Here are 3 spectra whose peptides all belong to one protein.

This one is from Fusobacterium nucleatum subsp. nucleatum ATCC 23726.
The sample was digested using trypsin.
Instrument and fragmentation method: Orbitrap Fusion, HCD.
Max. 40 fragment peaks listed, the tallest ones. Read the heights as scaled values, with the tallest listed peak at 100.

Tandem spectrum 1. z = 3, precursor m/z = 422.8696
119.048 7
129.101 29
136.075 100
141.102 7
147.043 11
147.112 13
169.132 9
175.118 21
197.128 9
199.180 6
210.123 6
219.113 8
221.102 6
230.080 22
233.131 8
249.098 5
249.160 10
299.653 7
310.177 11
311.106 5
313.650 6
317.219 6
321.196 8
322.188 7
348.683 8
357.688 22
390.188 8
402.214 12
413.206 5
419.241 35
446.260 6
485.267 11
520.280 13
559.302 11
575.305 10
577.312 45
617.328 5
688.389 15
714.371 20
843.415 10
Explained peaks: {"136.075": "Y immonium", "577.312": "y5", "419.241": "y3", "357.688": "y6^2+", "175.118": "y1", "714.371": "y6", "520.280": "y4", "402.214": "y3-17", "559.302": "y5-18", "843.415": "y7", "348.683": "y6-18^2+", "322.188": "y2", "210.123": "y3^2+", "413.206": "y7-18^2+", "311.106": "b2"}
Putative peptide: YM[+15.9949]LEHGTPFR 99%

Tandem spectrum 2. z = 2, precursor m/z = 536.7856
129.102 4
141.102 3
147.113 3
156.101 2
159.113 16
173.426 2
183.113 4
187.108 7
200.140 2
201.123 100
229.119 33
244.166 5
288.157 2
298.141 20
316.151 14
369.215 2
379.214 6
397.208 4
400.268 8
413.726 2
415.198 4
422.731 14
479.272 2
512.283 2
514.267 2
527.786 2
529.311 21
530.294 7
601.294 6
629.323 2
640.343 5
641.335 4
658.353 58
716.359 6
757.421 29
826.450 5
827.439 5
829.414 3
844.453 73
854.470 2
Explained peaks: {"201.123": "a2", "844.453": "y7", "658.353": "y5", "229.119": "b2", "757.421": "y6", "529.311": "y4", "298.141": "b3-18", "159.113": "int SV-28", "422.731": "y7^2+", "316.151": "b3", "400.268": "y3", "187.108": "int SV", "379.214": "y6^2+", "244.166": "y2", "640.343": "y5-18", "826.450": "y7-18", "397.208": "b4-18", "129.102": "y1-18", "415.198": "int EER", "829.414": "b7", "147.113": "y1", "479.272": "y8^2+", "512.283": "y4-17", "413.726": "y7-18^2+", "527.786": "precursor-18^2+", "288.157": "a3", "514.267": "int VEER"}
Putative peptide: DLSVEERPK 99%

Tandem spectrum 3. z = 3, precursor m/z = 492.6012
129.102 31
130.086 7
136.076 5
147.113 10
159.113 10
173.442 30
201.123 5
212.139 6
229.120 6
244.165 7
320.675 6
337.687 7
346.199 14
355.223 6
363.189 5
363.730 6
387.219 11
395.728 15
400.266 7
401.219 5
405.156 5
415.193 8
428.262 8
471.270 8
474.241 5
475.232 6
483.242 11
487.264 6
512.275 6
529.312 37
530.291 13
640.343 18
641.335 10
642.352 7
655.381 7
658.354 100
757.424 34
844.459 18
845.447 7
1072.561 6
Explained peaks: {"658.354": "y5", "529.312": "y4", "757.424": "y6", "129.102": "y1-18", "844.459": "y7", "640.343": "y5-18", "641.335": "y5-17", "147.113": "y1", "415.193": "int EER", "471.270": "precursor-64^3+", "244.165": "y2", "655.381": "b6-64", "400.266": "y3", "130.086": "y1-17", "512.275": "y4-17", "1072.561": "y9", "229.120": "int DL", "320.675": "y5-18^2+", "212.139": "b2-64", "201.123": "int LS", "474.241": "b8^2+", "401.219": "b7-17^2+"}
Putative peptide: KM[+15.9949]KDLSVEERPK 99%

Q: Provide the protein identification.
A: Phenylalanine--tRNA ligase alpha subunit (pheS, Q8RHB4).

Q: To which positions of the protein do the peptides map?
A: KMKDLSVEERPK (45-56), DLSVEERPK (48-56), YMLEHGTPFR (178-187).

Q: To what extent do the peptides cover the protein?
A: The peptides include 22 of the 338 residues of the protein (7%).